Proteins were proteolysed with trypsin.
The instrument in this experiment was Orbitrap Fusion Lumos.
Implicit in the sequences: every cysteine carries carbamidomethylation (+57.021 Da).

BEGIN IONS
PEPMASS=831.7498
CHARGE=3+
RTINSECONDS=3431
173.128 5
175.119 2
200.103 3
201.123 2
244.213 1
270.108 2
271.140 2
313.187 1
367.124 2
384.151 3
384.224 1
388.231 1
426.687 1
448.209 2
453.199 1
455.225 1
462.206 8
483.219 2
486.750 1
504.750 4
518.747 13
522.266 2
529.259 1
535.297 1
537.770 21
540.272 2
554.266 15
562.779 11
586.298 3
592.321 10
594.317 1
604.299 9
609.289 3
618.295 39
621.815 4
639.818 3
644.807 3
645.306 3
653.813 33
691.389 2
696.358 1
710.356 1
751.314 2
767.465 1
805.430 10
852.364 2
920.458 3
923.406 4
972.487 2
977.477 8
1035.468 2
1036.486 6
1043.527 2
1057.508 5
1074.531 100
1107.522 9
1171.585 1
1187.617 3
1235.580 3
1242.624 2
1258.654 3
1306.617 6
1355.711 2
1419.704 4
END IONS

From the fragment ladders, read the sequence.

The precursor at m/z 831.7498, charge 3+, has a neutral mass of 2492.228 Da.

y ladder, read from the C-terminal end, beginning with water plus a proton (19.018):
y1 175.119: +156.101 = R
y3 388.231: +213.112 = tentatively G + R, or N + V, order unknown
y4 535.297: +147.066 = F
y5 592.321: +57.024 = G
y6 691.389: +99.068 = V
y7 805.430: +114.041 = N
y8 920.458: +115.028 = D
y9 977.477: +57.019 = G
y10 1074.531: +97.054 = P
y11 1187.617: +113.086 = L/I
y12 1258.654: +71.037 = A
Subtract the last y ion from the whole peptide (MH+): 1234.58 = unidentified residues

Starting from a proton (1.007), the b series reads from the N-terminus:
b2 201.123: +200.116 = tentatively L/I + S, or T + V, order unknown
b? 751.314: +550.191 = unidentified residues
b? 852.364: +101.050 = T
b? 923.406: +71.042 = A
b? 1036.486: +113.080 = L/I
b? 1107.522: +71.036 = A
b? 1235.580: +128.058 = Q
b? 1306.617: +71.037 = A
b? 1419.704: +113.087 = L/I

Partial sequence: [200.116 Da][550.191 Da]TALAQALPGDNVGF[213.112 Da]R. Any L could be I.

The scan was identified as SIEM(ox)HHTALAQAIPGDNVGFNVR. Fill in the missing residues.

200.116 Da is SI, whose residues add up to 200.116.
550.191 Da is EM(ox)HH, whose residues add up to 550.196.
213.112 Da is NV, whose residues add up to 213.111.
Total: 2492.223 Da calculated, 2492.228 Da from the precursor.

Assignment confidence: very strong, 99%
Annotation:
173.13  a2
175.12  y1
200.10  internal-AQ
201.12  b2
270.11  internal-PGD
271.14  internal-AQA
313.19  internal-LAQ
384.15  internal-PGDN
384.22  internal-ALAQ
388.23  y3
426.69  b7^2
453.20  b8-H2O^2
462.21  b8^2
483.22  internal-PGDNV
518.75  b9^2
529.26  y10-NH3^2
535.30  y4
537.77  y10^2
554.27  b10^2
592.32  y5
594.32  y11^2
609.29  b11-H2O^2
618.30  b11^2
644.81  b12-H2O^2
645.31  b12-NH3^2
653.81  b12^2
691.39  y6
710.36  b13^2
751.31  b6
805.43  y7
852.36  b7
920.46  y8
923.41  b8
972.49  b9-CH4SO
977.48  y9
1036.49  b9
1043.53  b10-CH4SO
1057.51  y10-NH3
1074.53  y10
1107.52  b10
1171.59  b11-CH4SO
1187.62  y11
1235.58  b11
1242.62  b12-CH4SO
1258.65  y12
1306.62  b12
1355.71  b13-CH4SO
1419.70  b13